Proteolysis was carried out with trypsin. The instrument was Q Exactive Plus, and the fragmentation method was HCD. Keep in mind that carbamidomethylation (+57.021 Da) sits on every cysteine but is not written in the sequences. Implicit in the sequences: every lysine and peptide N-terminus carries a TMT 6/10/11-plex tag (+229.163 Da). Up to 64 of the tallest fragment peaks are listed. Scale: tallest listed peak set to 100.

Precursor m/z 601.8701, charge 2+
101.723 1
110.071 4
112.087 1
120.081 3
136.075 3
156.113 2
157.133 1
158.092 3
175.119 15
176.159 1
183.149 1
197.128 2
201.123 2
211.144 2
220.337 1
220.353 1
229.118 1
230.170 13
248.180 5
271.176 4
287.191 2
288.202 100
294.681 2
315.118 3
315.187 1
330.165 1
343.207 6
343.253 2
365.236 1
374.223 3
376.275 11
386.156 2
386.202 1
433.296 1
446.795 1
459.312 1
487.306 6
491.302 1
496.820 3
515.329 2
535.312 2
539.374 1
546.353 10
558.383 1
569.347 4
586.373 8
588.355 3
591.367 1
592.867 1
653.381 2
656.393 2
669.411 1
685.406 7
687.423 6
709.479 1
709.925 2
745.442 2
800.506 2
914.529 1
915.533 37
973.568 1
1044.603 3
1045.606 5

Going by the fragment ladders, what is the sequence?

A neutral mass of 1201.726 Da follows from the precursor at m/z 601.8701 with charge 2+.

The b-ion series, read from the N-terminus, with a start of 1.007 (one proton):
b1 287.191: +286.184 = G with the terminal +229.16
b2 374.223: +87.032 = S
b3 487.306: +113.083 = L/I
b4 586.373: +99.067 = V
b5 687.423: +101.050 = T
b6 800.506: +113.083 = L/I
b7 915.533: +115.027 = D
From the last b ion to the whole peptide (MH+, less water): 269.19 = a gap that may be L/I + R (this step gives no order)

Together the steps give GSLVTLD[269.19 Da], with each open stretch written as its mass. L is written for L/I.

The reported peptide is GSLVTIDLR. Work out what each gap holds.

269.19 Da is LR, whose residues add up to 269.185.
The whole peptide comes to 1201.723 Da, against 1201.726 measured.

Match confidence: 99%
Labelled peaks: {"imm R-17": 112.087, "y1-17": 158.092, "y1": 175.119, "int. SL": 201.123, "int. ID": 229.118, "intact tag": 230.170, "y2-17": 271.176, "b1": 287.191, "y2": 288.202, "int. TID": 330.165, "b2": 374.223, "y3-17": 386.202, "a3": 459.312, "b3": 487.306, "a4": 558.383, "b4": 586.373, "precursor-18^2": 592.867, "b5-18": 669.411, "b5": 687.423, "b6": 800.506, "b7": 915.533}